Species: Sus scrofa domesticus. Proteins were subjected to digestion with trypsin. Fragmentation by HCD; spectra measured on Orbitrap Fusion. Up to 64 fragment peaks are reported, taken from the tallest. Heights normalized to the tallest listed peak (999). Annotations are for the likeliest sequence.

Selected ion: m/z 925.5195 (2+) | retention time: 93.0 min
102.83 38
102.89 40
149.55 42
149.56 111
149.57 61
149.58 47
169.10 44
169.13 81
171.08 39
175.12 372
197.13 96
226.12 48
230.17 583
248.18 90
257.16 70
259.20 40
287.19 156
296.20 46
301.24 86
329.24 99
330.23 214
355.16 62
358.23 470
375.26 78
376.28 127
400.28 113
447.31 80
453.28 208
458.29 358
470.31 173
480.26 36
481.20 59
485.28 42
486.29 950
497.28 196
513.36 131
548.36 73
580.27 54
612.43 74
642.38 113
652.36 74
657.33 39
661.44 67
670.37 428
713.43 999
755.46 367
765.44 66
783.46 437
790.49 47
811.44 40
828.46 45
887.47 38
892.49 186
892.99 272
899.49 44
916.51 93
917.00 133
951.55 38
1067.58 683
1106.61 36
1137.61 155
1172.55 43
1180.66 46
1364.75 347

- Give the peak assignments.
  175.12 [y1]; 470.31 [y4]; 713.43 [y7]; 828.46 [y8]; 899.49 [y9]; 1067.58 [y11]; 1180.66 [y12]; 1364.75 [y14]; 287.19 [b1]; 358.23 [b2]; 486.29 [b3]; 670.37 [b5]; 783.46 [b6]; 951.55 [b8]; 1137.61 [b10]; 257.16 [y2-17]; 453.28 [y4-17]; 811.44 [y8-17]; 652.36 [b5-18]; 765.44 [b6-18]; 259.20 [a1]; 330.23 [a2]; 458.29 [a3]; 642.38 [a5]; 755.46 [a6]; 916.51 [precursor-18^2]; 917.00 [precursor-17^2]; 169.10 [internal-PA]; 169.13 [internal-VP-28]; 197.13 [internal-VP]; 226.12 [internal-QP]; 296.20 [internal-VPV]; 355.16 [internal-PAAD]; 230.17 [cleaved tag]

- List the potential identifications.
  [TMT6plex]-GAQPSIPAADGSVPVVR - firm

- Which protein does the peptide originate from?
  Alpha-2-HS-glycoprotein (AHSG, P29700), residues 335 to 351 (other genes whose proteins hold it: 1).

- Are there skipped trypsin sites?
  Zero missed sites.

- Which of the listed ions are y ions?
  y1, y4, y7, y8, y9, y11, y12 and y14.